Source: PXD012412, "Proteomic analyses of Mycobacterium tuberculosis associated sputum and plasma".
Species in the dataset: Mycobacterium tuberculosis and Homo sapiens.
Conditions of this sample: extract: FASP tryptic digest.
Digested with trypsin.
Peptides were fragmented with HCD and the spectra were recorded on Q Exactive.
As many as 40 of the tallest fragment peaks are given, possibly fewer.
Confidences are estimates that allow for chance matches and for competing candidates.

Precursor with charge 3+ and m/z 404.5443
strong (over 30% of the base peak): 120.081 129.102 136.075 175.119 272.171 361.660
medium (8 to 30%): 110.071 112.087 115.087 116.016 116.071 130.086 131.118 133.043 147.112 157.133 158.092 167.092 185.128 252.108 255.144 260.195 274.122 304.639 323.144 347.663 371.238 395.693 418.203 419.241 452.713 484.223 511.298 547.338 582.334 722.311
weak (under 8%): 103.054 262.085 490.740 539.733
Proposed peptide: LC[+57.0215]ENIAGH[+57.0215]LK
Match probability: 40%
Alternatives: nothing close
Precursor neutral mass: 1210.611 Da
Interpreted peaks: 147.112 -> y1 +K, 260.195 -> y2 +L, 511.298 -> y4 +GH[+57.0215], 582.334 -> y5 +A, 274.122 -> b2 +LC[+57.0215], 129.102 -> y1-H2O, 130.086 -> y1-NH3, 110.071 -> imm(H), 133.043 -> imm(C(cam))